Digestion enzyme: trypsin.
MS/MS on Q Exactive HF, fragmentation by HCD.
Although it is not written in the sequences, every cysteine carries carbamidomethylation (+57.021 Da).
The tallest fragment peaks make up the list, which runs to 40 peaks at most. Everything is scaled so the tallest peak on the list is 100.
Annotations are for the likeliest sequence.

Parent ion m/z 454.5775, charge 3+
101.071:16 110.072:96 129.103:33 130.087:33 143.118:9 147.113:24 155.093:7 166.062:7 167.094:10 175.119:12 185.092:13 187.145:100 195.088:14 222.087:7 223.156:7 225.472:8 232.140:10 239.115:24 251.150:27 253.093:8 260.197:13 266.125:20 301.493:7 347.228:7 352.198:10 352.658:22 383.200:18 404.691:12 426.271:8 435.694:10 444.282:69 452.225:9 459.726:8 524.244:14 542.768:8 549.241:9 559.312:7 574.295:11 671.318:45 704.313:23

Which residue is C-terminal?
Lysine [K].

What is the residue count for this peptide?
Peptide length = 12 residues.

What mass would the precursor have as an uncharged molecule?
1360.711 Da, found by subtracting 1.00728 from the m/z and multiplying the difference by 3.

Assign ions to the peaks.
| m/z | ion |
|---|---|
| 147.113 | y1 |
| 260.197 | y2 |
| 347.228 | y3 |
| 444.282 | y4 |
| 559.312 | y5 |
| 574.295 | y10 2+ |
| 352.198 | b3 |
| 459.726 | b8 2+ |
| 129.103 | y1-H2O |
| 130.087 | y1-NH3 |
| 426.271 | y4-H2O |
| 383.200 | y7-H2O 2+ |
| 542.768 | b10-H2O 2+ |
| 187.145 | a2 |
| 185.092 | int(PS) |
| 223.156 | int(LH-CO) |
| 251.150 | int(LH) |
| 253.093 | int(HD) |
| 266.125 | int(HQ) |
| 452.225 | int(HQVS) |
| 101.071 | Imm-Q |
| 110.072 | Imm-H |

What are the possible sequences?
TLHQVSHDPSLK
Assignment confidence: confident, 99%